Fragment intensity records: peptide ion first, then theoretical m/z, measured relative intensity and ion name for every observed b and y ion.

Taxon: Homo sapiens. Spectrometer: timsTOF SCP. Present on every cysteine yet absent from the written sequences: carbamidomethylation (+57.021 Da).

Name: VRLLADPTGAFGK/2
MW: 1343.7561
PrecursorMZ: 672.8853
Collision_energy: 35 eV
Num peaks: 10
351.203 100 y3
369.261 21 b3
422.240 96 y4
479.261 87 y5
482.345 94 b4
553.382 89 b5
668.409 68 b6
677.362 53 y7
765.462 71 b7
866.509 49 b8

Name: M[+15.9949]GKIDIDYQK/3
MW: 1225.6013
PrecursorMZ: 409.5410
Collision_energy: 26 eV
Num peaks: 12
275.171 91 y2
438.235 61 y3
446.243 81 b4
511.779 89 y8^2
540.290 94 y9^2
553.262 51 y4
561.270 100 b5
666.346 69 y5
674.354 68 b6
781.373 45 y6
789.381 55 b7
894.457 61 y7

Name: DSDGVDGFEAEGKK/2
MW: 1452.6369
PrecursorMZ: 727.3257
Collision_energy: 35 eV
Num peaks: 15
332.229 81 y3
375.115 100 b4
461.272 41 y4
474.183 37 b5
532.309 38 y5
589.210 32 b6
646.231 52 b7
661.352 63 y6
808.420 73 y7
865.441 50 y8
980.468 45 y9
993.380 78 b10
1079.537 40 y10
1179.444 21 b12
1251.585 15 y12

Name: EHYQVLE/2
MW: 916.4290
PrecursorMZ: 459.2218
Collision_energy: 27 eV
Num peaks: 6
261.145 99 y2
267.109 66 b2
430.172 89 b3
558.231 94 b4
657.299 85 b5
770.383 100 b6

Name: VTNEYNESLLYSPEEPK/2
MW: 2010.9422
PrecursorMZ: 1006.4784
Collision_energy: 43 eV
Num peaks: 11
444.209 41 b4
599.304 38 y5
607.272 56 b5
686.336 100 y6
849.399 50 y7
850.358 90 b7
937.390 38 b8
962.483 78 y8
1075.567 9 y9
1162.599 100 y10
1413.653 39 b12

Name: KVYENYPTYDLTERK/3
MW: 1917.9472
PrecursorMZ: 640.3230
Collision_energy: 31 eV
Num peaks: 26
303.214 23 y2
323.698 36 y5^2
391.234 27 b3
399.195 51 b6^2
432.257 42 y3
447.721 54 b7^2
462.743 62 y7^2
498.245 100 b8^2
520.277 10 b4
533.304 51 y4
561.793 55 y9^2
634.320 22 b5
643.325 34 y10^2
646.388 28 y5
700.346 50 y11^2
761.415 49 y6
764.868 41 y12^2
797.383 31 b6
846.399 46 y13^2
894.436 26 b7
895.933 28 y14^2
924.479 31 y7
995.483 16 b8
1025.526 28 y8
1122.579 34 y9
1158.547 25 b9

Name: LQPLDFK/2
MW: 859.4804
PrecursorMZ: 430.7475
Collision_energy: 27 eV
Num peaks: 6
242.150 13 b2
294.181 26 y2
409.208 36 y3
522.292 27 y4
619.345 100 y5
747.404 14 y6

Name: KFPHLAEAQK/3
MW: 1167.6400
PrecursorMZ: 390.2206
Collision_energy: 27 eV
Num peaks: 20
255.645 63 b4^2
275.171 35 y2
276.171 32 b2
312.187 48 b5^2
330.190 26 y6^2
346.208 55 y3
347.705 37 b6^2
373.223 32 b3
398.719 100 y7^2
412.227 38 b7^2
447.246 65 y8^2
447.745 64 b8^2
475.251 25 y4
510.282 43 b4
520.780 64 y9^2
546.288 51 y5
659.372 38 y6
796.431 22 y7
823.446 25 b7
894.483 18 b8

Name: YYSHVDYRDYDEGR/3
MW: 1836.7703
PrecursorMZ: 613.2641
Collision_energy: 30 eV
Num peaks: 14
232.140 25 y2
327.134 35 b2
361.183 33 y3
414.166 16 b3
537.236 100 y8^2
551.225 43 b4
594.749 42 y9^2
639.273 11 y5
644.284 33 y10^2
712.813 35 y11^2
756.329 32 y12^2
765.320 40 b6
837.861 42 y13^2
1073.465 24 y8